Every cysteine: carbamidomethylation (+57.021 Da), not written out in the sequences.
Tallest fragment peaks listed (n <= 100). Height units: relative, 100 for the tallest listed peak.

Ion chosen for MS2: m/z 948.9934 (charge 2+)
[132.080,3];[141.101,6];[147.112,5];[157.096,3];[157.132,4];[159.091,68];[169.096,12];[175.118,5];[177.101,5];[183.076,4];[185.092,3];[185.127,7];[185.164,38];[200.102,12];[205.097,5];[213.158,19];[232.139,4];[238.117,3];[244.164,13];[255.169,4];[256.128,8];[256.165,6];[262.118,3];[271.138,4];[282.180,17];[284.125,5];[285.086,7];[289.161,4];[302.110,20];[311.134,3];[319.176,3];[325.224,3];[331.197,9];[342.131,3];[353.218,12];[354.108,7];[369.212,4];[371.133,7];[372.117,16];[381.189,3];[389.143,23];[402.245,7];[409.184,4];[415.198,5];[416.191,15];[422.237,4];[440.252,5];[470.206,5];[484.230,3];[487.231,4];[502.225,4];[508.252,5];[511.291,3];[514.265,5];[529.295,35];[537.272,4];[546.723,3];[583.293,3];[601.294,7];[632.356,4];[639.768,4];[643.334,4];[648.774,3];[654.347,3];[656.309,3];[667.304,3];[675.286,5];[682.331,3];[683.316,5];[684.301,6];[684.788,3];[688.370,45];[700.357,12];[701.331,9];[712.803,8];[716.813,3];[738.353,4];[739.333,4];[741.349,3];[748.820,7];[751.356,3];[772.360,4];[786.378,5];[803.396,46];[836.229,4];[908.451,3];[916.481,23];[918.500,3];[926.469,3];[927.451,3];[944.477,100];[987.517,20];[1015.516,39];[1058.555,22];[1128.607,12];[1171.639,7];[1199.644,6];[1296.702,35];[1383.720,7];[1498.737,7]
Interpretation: VIWDSPALAPFGNPTSPK
Reliability: confident
Alternatives: none found
Mods: none
Molecular formula: C89H133N21O25
Precursor mass error: -3.1 ppm
Share of listed intensity explained: 60%
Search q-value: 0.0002
Taxon: Nitrospira moscoviensis
Observed mass: 1895.972 Da
Residues the ladder does not order: V1-I2, P10-F11, P14-T15
Identified fragments: 147.112 y1 | 244.164 y2 | 331.197 y3 | 529.295 y5 | 643.334 y6 | 700.357 y7 | 944.477 y9 | 1015.516 y10 | 508.252 y10 2+ | 1128.607 y11 | 1199.644 y12 | 1296.702 y13 | 1383.720 y14 | 1498.737 y15 | 213.158 b2 | 514.265 b4 | 601.294 b5 | 511.291 y5-H2O | 926.469 y9-H2O | 927.451 y9-NH3 | 583.293 b5-H2O | 185.164 a2 | 141.101 internal PA-CO | 157.096 internal SP-CO | 157.132 internal AL-CO | 169.096 internal PA | 177.101 internal FG-CO | 185.092 internal SP | 185.127 internal AL | 205.097 internal FG | 238.117 internal SPA-H2O | 256.128 internal SPA | 256.165 internal ALA | 282.180 internal PAL | 302.110 internal WD | 353.218 internal PALA | 369.212 internal SPAL | 371.133 internal WDS-H2O | 389.143 internal WDS | 415.198 internal IWD | 416.191 internal PFGN | 502.225 internal IWDS | 159.091 imm(W)

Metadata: This one is from Nitrospira moscoviensis. Sample conditions: run type: fraction series; strain: M-1; genome: NZ_CP011801.1; material: cells; medium: NOB mineral salts medium with nitrite; setting: membrane bioreactor, steady state; extract: soluble protein fraction, high pH reversed-phase fractionated; fraction: high pH fraction 7. Proteins were digested with trypsin. Recorded on Q Exactive.